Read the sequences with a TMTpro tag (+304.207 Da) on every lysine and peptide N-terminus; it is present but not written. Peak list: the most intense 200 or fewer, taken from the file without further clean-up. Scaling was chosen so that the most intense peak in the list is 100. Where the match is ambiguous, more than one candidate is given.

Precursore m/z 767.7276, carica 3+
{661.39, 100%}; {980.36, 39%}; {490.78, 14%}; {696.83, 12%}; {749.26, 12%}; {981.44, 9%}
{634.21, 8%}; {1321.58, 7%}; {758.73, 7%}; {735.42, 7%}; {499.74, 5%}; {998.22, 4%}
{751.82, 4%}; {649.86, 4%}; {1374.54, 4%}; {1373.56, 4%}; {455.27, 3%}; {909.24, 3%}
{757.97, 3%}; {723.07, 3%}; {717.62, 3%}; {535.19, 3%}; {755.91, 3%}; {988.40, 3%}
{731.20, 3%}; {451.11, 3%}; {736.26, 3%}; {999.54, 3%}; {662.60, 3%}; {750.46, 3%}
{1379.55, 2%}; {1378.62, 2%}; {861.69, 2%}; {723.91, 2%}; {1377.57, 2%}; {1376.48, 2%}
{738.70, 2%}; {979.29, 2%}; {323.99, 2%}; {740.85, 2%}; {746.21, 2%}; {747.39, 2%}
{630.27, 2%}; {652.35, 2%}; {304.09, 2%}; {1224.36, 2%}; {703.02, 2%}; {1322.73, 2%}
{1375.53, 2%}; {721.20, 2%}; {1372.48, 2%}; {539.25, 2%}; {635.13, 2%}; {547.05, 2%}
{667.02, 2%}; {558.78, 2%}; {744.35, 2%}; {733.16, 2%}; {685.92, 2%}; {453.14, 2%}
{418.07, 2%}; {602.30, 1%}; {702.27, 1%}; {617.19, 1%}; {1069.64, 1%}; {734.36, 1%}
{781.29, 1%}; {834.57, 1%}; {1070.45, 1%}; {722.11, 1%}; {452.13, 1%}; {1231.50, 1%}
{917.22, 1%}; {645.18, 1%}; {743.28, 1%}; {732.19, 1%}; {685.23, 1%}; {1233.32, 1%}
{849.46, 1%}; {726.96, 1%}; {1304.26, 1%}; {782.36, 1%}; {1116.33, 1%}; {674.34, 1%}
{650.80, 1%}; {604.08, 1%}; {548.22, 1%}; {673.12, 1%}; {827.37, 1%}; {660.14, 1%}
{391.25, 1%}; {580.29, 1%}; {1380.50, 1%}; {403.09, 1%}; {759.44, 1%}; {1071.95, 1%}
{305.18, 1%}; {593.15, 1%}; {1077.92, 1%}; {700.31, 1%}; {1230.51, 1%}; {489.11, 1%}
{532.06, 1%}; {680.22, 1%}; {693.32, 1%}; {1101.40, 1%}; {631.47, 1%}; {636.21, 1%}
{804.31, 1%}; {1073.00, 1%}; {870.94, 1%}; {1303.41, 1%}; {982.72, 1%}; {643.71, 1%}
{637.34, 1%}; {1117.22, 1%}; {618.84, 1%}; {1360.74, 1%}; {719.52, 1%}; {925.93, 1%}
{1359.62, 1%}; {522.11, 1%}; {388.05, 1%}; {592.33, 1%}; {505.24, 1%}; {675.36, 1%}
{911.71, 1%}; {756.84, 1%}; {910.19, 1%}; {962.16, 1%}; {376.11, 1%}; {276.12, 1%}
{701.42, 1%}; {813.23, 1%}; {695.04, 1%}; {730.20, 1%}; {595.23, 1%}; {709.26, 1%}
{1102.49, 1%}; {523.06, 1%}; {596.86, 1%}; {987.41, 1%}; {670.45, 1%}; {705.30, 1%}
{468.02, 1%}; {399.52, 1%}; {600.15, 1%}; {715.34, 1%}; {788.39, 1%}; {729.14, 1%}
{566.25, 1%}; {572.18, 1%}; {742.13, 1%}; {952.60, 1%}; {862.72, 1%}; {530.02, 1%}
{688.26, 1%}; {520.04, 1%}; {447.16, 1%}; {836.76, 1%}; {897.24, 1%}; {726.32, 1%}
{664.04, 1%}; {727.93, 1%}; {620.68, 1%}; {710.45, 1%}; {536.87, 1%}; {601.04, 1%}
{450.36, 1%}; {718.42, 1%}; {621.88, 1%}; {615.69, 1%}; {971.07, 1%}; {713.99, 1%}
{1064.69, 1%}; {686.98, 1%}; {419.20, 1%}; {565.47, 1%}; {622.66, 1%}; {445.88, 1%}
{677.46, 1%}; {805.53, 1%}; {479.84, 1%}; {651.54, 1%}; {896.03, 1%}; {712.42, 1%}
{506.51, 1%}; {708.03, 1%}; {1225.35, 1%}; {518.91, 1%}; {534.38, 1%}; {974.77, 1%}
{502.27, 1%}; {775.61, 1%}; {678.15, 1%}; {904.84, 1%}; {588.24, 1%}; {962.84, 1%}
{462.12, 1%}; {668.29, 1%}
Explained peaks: y2 (304.09) | y7²⁺ (451.11) | y8-H2O²⁺ or b6²⁺ (490.78) | y8²⁺ (499.74) | b3 (634.21) | b3+i (635.13) | y11²⁺ (661.39) | y12²⁺ (696.83) | b11-NH3²⁺ (749.26) | b5 (909.24) | b5+i (910.19) | b6 (980.36) | b6+i (981.44) | b15²⁺ (999.54) | y10 (1224.36) | y10+i (1225.35) | y11 (1321.58) | y11+i (1322.73)
Best match: EAEFQAPPEPIQQEVER [very high]
PTMs: only the fixed ones

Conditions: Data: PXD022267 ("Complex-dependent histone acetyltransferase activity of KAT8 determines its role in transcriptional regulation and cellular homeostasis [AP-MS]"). Sample from Homo sapiens. Conditions of this sample: strain: THP-1; material: cells, anti-FLAG immunoprecipitate; treatment: anti-FLAG pull-down; mixed bait: parental, FLAG-KANSL2, FLAG-KANSL3, FLAG-KAT8. The enzyme used for digestion was trypsin. The fragmentation method was CID, and the measurements were made on Orbitrap Fusion Lumos. MS2 resolution: low (0.5 m/z tolerance).